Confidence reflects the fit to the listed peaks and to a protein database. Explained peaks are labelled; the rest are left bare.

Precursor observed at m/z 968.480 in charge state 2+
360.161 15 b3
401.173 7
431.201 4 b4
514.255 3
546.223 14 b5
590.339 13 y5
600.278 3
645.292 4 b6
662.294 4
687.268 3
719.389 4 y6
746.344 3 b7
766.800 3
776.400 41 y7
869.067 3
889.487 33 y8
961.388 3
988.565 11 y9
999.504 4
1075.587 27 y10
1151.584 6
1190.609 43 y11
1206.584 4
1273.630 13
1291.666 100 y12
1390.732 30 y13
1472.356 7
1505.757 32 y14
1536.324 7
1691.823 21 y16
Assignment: MLDADVTDSVIGEGC[Propionamide]VIK
Confidence: 70%

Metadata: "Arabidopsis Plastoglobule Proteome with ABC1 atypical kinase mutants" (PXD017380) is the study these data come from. The biological material was derived from Arabidopsis thaliana. The study asks how loss of ABC1 atypical kinases changes the protein composition of chloroplast plastoglobules and thylakoids in Arabidopsis. Wild type and null mutants abc1k1, abc1k3 and abc1k6 were grown on soil, and plastoglobule and thylakoid proteins were separated on two gels (biological replicates). Each lane was cut into gel slices and analysed by label-free LC-MS/MS. Recorded for this sample: strain: Col-0; time: 2.5 weeks growth; medium: soil, 16 hour photoperiod. Protease for the digest: trypsin. The mass spectrometer used for acquisition was Q Exactive.